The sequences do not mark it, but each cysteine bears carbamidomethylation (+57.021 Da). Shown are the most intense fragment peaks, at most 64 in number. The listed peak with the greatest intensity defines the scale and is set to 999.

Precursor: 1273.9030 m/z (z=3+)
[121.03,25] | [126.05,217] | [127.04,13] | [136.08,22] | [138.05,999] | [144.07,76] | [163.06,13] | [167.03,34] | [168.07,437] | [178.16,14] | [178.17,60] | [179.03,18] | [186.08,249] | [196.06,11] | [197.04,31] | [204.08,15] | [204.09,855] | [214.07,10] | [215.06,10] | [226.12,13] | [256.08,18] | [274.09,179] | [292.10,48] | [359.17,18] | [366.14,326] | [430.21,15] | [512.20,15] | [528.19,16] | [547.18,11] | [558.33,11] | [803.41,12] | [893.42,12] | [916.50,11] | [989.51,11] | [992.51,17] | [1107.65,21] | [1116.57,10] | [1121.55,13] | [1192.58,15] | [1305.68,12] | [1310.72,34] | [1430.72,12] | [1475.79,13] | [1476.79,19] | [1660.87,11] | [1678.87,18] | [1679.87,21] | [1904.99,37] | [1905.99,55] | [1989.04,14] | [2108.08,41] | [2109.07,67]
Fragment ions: {"138.05": "oxonium HexNAc fragment", "204.09": "oxonium HexNAc", "168.07": "oxonium HexNAc-2H2O", "366.14": "oxonium HexHexNAc", "186.08": "oxonium HexNAc-H2O", "144.07": "oxonium HexNAc fragment", "2109.07": "Y1 M+1", "1905.99": "Y0 M+1", "2108.08": "Y1", "1904.99": "Y0", "136.08": "Y immonium", "1476.79": "y12 M+1", "359.17": "b3", "528.19": "oxonium Hex2HexNAc", "430.21": "b4", "512.20": "oxonium HexHexNAcFuc", "1475.79": "y12", "803.41": "b7", "1430.72": "b12", "916.50": "b8", "558.33": "internal-PLYLA", "1660.87": "y14", "989.51": "y8", "1116.57": "b10"}
Call: LMNAPLYLAEWQNITK with an N-glycan of about 1915 Da, composition not settled
P(correct): 0.90
Also possible: -

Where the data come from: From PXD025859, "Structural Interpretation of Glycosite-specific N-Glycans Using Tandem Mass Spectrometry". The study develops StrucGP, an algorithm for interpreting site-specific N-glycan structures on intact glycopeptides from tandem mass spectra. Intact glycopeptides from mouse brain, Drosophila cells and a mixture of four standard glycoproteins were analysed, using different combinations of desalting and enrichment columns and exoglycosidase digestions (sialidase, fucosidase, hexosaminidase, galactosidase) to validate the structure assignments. Experimental condition: organism: Mus musculus; material: brain; treatment: untreated; extract: C18 desalting, MAX then HILIC glycopeptide enrichment. The proteins had been digested by trypsin. Spectra from Orbitrap Fusion Lumos, fragmentation method HCD.